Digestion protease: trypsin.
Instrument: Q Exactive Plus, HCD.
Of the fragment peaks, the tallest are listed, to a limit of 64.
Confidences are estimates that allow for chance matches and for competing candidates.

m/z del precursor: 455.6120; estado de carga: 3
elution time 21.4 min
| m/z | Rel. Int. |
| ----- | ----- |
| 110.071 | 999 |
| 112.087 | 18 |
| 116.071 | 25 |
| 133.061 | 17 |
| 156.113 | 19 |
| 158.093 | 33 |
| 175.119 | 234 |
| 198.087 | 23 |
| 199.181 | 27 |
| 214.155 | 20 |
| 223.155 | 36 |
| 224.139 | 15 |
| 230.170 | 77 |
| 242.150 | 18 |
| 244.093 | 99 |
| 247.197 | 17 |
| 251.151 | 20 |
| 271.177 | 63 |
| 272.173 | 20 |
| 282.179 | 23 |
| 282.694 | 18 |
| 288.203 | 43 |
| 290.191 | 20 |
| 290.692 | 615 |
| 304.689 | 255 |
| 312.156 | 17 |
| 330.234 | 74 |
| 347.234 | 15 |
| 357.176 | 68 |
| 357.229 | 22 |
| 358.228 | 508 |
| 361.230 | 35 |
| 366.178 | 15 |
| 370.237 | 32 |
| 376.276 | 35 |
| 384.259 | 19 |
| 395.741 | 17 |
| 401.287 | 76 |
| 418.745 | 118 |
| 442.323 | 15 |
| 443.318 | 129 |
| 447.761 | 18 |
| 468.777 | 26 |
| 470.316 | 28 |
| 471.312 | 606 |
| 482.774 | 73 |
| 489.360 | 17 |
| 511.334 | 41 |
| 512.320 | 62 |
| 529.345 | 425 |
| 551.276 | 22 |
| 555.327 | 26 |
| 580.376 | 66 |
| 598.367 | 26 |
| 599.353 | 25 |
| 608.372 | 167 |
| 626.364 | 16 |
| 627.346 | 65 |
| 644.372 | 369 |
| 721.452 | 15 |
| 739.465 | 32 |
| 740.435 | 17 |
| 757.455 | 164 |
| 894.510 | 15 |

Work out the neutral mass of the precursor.
1363.814 Da, found by subtracting 1.00728 from the m/z and multiplying the difference by 3.

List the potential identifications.
(tmt)-QLHLN(deam)QLIR
Confidence in the match: 99%

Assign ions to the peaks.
{"110.071": "H immonium", "471.312": "b2", "358.228": "b1", "529.345": "y4", "644.372": "y5", "304.689": "b3++", "175.119": "y1", "608.372": "b3", "757.455": "y6", "443.318": "a2", "418.745": "b5++", "244.093": "internal N(deam)Q", "230.170": "tag ion", "401.287": "y3", "330.234": "a1", "482.774": "b6++", "357.176": "internal LN(deam)Q", "580.376": "a3", "627.346": "y5-NH3", "271.177": "y2-NH3", "512.320": "y4-NH3", "288.203": "y2", "511.334": "y4-H2O", "223.155": "internal LH-CO", "361.230": "b4++", "158.093": "y1-NH3", "251.151": "internal LH", "214.155": "internal QL-CO", "384.259": "y3-NH3", "112.087": "R-NH3 immonium", "447.761": "y7++", "242.150": "internal QL", "740.435": "y6-NH3", "894.510": "y7", "366.178": "internal HLN(deam)", "721.452": "b4"}

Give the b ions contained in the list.
b1, b2, b3, b4, b5 and b6.